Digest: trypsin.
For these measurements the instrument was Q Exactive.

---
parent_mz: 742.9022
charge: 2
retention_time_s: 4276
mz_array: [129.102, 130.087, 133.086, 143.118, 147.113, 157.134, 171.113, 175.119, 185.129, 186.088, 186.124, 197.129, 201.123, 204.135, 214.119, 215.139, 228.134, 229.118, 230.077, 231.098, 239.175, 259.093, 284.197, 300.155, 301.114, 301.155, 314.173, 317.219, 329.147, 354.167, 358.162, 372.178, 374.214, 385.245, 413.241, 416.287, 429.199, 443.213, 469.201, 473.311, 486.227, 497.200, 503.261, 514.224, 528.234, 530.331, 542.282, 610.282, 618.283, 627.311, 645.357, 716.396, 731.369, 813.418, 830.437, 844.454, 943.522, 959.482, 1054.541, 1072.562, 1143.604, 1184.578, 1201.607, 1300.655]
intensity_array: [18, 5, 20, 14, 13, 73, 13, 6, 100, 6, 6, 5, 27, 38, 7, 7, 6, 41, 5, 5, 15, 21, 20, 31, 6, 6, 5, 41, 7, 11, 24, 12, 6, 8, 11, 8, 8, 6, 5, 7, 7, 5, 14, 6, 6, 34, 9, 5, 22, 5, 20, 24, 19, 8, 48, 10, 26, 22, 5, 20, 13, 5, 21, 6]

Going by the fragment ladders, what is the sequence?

The precursor's neutral mass is 1483.790 Da, given m/z 742.9022 and charge 2+.

The y ladder begins at 19.018 (water plus a proton) and is read from the C-terminus:
y1 147.113: +128.095 = K
y2 204.135: +57.022 = G
y3 317.219: +113.084 = L/I
y4 416.287: +99.068 = V
y5 473.311: +57.024 = G
y6 530.331: +57.020 = G
y7 645.357: +115.026 = D
y8 716.396: +71.039 = A
y9 830.437: +114.041 = N
y10 943.522: +113.085 = L/I
y11 1072.562: +129.040 = E
y12 1201.607: +129.045 = E
The whole peptide (MH+) lies 283.19 above the last y ion, matching an open gap

b series, read from the N-terminus, beginning at a proton (1.007):
b2 185.129: +184.122 = maybe A + L/I; order not shown
b3 284.197: +99.068 = V
b4 413.241: +129.044 = E
b5 542.282: +129.041 = E

Reading, N- to C-terminus: [184.122 Da]VEELNADGGVLGK (unresolved stretches are given as masses). Each L may be isoleucine.

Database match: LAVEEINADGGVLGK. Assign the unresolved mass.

The gap of 184.122 is LA, calculated 184.121.
Calculated mass 1483.788 Da; observed 1483.790 Da.

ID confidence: almost certain
Fragment matches: 129.102 [y(1)-H2O] | 130.087 [y(1)-NH3] | 143.118 [int AV-CO] | 147.113 [y(1)] | 157.134 [a(2)] | 171.113 [int AV] | 185.129 [b(2)] | 186.088 [int NA] | 186.124 [y(2)-H2O] | 201.123 [int VE-CO] | 204.135 [y(2)] | 214.119 [int GGV] | 228.134 [int IN] | 229.118 [int VE] | 230.077 [int DGG] | 231.098 [int EE-CO] | 259.093 [int EE] | 284.197 [b(3)] | 300.155 [int AVE] | 301.114 [int NAD] | 317.219 [y(3)] | 329.147 [int DGGV] | 354.167 [int EEI-H2O] | 358.162 [int VEE] | 372.178 [int EEI] | 385.245 [a(4)] | 413.241 [b(4)] | 416.287 [y(4)] | 429.199 [int AVEE] | 473.311 [y(5)] | 530.331 [y(6)] | 542.282 [b(5)] | 645.357 [y(7)] | 716.396 [y(8)] | 813.418 [y(9)-NH3] | 830.437 [y(9)] | 943.522 [y(10)] | 1072.562 [y(11)] | 1184.578 [y(12)-NH3] | 1201.607 [y(12)]